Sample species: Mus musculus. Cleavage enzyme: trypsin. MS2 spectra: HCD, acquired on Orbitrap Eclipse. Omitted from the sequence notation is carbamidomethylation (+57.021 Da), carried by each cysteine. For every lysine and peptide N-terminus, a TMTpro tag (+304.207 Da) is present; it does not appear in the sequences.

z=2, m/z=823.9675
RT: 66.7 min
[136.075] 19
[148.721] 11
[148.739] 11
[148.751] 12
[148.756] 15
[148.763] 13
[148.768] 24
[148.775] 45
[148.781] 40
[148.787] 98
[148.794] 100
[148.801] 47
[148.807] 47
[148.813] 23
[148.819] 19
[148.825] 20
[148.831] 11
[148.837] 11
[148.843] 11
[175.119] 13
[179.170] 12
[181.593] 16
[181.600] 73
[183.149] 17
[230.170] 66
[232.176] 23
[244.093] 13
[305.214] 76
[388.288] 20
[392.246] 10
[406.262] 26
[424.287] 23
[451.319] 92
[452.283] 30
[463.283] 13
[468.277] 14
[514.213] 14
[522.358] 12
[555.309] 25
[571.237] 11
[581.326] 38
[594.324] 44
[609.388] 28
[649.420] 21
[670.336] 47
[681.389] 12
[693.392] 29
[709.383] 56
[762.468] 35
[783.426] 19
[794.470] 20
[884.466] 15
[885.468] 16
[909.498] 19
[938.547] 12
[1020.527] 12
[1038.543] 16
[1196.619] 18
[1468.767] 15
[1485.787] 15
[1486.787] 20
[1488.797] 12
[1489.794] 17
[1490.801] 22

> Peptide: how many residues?
9 amino acid residues.

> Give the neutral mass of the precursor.
1645.920 Da, i.e. (m/z − 1.00728) × 2.

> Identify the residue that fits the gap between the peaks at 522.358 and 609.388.
A gap of 87.030 fits serine (S), residue mass 87.032.

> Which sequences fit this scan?
FEQLSESAK
Confidence: 99%

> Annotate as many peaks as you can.
intact tag 305.214
a1 424.287
y1 451.319
b1 452.283
y2 522.358
b2 581.326
y3 609.388
a3 681.389
b3 709.383
b5 909.498
y6 938.547
b6-H2O 1020.527
b6 1038.543
b8 1196.619

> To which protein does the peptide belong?
Sorting nexin-5 (Snx5, Q9D8U8), residues 350 to 358.

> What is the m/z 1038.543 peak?
The signal at m/z 1038.543 corresponds to b6, namely the first 6 residues (FEQLSE), charge 1+.